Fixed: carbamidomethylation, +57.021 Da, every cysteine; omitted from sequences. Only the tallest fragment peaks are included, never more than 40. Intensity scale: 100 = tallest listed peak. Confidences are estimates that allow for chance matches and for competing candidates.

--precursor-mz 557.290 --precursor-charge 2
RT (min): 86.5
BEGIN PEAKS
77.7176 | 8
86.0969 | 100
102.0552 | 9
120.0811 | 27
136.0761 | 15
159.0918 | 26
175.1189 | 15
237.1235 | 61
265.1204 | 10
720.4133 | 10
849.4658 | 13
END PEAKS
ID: TYELWFVR
Confidence in the match: 90%
Chemical formula: C55H76N12O13 | Share of listed intensity explained: 97% | Bond coverage: 3 of 7 | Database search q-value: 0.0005 | Stretches of unproven order: T1-Y2, L4-V7
Annotated peaks: 86.10 [imm(L/I)] | 102.06 [imm(E)] | 120.08 [imm(F)] | 136.08 [imm(Y)] | 159.09 [imm(W)] | 175.12 [y1] | 237.12 [a2] | 265.12 [b2] | 720.41 [y5] | 849.47 [y6]

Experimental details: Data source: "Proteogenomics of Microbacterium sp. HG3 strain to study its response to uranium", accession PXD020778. The sample was sourced from Microbacterium sp. The protease used was trypsin. MS/MS acquired on Q Exactive HF.